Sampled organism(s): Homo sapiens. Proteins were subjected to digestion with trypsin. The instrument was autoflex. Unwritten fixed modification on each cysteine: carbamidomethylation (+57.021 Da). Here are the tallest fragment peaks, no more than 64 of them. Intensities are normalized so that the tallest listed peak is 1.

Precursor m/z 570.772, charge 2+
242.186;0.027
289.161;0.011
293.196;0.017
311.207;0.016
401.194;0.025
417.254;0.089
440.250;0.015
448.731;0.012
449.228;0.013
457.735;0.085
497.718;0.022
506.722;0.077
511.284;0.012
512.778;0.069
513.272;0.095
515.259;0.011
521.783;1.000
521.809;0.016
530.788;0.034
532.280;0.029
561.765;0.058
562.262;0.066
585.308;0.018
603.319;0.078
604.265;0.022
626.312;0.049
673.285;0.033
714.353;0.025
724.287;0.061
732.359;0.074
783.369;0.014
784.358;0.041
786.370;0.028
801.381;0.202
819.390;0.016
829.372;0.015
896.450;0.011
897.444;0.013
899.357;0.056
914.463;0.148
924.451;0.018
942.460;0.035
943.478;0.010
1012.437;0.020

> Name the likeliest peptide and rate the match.
1) KLS(ph)EADNRK, 99%

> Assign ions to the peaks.
b2 at 242.186, b3-H3PO4 at 311.207, y7-H3PO4(2+) at 401.194, y3 at 417.254, b4-H3PO4 at 440.250, b8-H3PO4(2+) at 448.731, y8-H3PO4(2+) at 457.735, b8(2+) at 497.718, y8(2+) at 506.722, b5-H3PO4 at 511.284, y4-NH3 at 515.259, prec-H3PO4(2+) at 521.783, y4 at 532.280, prec-H2O(2+) at 561.765, prec-NH3(2+) at 562.262, y5-H2O at 585.308, y5 at 603.319, b6-H3PO4 at 626.312, y6-H2O at 714.353, b6 at 724.287, y6 at 732.359, y7-H3PO4 at 801.381, b8-H3PO4 at 896.450, y7 at 899.357, y8-H3PO4 at 914.463, y8 at 1012.437

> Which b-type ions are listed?
b2, b6 and b8.

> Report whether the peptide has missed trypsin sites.
2 found, after K1 and R8.

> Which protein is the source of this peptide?
Translocon-associated protein subunit gamma (SSR3, Q9UNL2), residues 103 to 111.